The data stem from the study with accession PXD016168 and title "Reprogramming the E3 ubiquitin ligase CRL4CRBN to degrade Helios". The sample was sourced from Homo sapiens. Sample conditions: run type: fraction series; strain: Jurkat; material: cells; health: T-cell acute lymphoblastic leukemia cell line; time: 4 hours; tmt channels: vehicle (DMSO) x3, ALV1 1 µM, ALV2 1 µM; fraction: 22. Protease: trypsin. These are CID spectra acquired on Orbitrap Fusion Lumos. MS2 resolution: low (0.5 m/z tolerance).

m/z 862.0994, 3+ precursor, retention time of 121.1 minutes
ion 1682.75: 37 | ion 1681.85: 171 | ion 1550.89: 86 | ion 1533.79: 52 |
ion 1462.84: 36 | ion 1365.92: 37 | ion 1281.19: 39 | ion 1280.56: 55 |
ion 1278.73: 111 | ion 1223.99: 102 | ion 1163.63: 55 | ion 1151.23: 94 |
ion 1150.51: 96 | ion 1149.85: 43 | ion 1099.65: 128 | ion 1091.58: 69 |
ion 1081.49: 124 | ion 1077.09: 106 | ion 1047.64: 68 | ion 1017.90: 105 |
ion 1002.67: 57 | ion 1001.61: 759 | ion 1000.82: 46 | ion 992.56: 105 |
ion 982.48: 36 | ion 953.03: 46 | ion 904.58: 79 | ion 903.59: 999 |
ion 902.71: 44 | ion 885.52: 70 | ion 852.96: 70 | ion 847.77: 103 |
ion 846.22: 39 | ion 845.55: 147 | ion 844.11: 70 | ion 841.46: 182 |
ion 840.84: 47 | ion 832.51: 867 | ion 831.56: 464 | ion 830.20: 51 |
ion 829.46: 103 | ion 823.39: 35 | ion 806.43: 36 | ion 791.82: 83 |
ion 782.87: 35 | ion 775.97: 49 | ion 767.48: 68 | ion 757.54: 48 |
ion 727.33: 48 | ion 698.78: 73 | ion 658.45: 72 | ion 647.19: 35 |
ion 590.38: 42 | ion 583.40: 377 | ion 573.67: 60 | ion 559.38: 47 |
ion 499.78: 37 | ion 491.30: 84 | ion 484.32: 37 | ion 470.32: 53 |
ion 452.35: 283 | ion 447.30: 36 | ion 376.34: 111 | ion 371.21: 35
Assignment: AIVDALPPPC(cam)ESAC(cam)TVPTDVDK(tmt)
Reliability: secure, 99%
PTMs: carbamidomethylation on C10, carbamidomethylation on C14 and a TMT 6/10/11-plex tag on K22
Molecular formula: C108[13C]4H183N26[15N]O38S2
Theoretical neutral mass: 2583.2763 Da
Intensity explained: 61%
Bond coverage: 12 of 21
From protein: Inorganic pyrophosphatase (PPA1, Q15181)
Residues: 261-282
Labelled peaks:
- 376.34: y1 +K(tmt)
- 491.30: y2 +D
- 590.38: y3 +V
- 806.43: y5 +TD
- 903.59: y6 +P
- 1550.89: y12
- 775.97: y12^2
- 953.03: y15^2 +PPC(cam)
- 1001.61: y16^2 +P
- 1151.23: y19^2 +DAL
- 470.32: b5
- 583.40: b6 +L
- 1163.63: b11
- 791.82: b15^2
- 1681.85: b16 +V
- 841.46: b16^2
- 1047.64: b20^2
- 885.52: y6-H2O
- 1533.79: y12-NH3
- 992.56: y16-H2O^2
- 782.87: b15-H2O^2
- 832.51: b16-H2O^2
- 452.35: b5-H2O or y6^2
- 1682.75: b16 isotope